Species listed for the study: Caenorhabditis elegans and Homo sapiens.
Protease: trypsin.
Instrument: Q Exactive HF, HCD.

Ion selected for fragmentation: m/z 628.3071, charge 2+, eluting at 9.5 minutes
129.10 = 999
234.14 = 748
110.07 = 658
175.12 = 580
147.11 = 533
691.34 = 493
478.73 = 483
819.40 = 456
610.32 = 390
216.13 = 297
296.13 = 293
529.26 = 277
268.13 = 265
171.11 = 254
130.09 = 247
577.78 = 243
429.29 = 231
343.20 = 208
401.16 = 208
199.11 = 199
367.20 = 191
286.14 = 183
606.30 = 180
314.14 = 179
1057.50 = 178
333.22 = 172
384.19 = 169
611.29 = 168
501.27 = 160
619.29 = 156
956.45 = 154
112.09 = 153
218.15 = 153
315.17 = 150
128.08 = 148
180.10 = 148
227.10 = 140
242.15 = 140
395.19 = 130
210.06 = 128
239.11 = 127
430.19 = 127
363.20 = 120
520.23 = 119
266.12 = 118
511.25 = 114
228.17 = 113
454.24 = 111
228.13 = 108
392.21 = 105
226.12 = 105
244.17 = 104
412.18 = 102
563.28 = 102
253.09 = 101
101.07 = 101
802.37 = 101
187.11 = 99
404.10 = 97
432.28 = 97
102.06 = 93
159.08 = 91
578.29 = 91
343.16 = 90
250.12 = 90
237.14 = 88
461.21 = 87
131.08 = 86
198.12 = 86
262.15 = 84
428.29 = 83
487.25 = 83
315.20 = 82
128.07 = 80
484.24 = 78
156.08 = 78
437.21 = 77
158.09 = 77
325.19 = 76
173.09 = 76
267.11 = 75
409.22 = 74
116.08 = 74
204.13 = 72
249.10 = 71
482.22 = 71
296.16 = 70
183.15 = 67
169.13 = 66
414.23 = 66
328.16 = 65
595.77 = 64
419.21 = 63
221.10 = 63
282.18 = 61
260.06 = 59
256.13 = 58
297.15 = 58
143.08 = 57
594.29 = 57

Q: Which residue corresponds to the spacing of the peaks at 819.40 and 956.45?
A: The step is 137.05; histidine (H) has residue mass 137.06 and matches it.

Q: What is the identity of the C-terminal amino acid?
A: The residue is arginine (R).

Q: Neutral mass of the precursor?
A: The expression (m/z − 1.00728) × 2 evaluates to 1254.600 Da.

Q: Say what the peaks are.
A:
mz,ion
101.07,imm. Q
102.06,imm. E
110.07,imm. H
112.09,imm. R-NH3
158.09,y1-NH3
171.11,a2
175.12,y1
199.11,b2
328.16,int(QGAA)
363.20,y3
409.22,a4
419.21,b4-H2O
437.21,b4
478.73,y9^2+
529.26,y10^2+
563.28,y5
577.78,y11^2+
619.29,prec-H2O^2+
691.34,y7
802.37,y8-NH3
819.40,y8
956.45,y9
1057.50,y10

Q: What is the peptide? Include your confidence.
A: TPTHQGAAESTR - confident

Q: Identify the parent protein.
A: Early ELOngation arrest (eelo-1, Q9BKQ7, Caenorhabditis elegans), residues 185 to 196.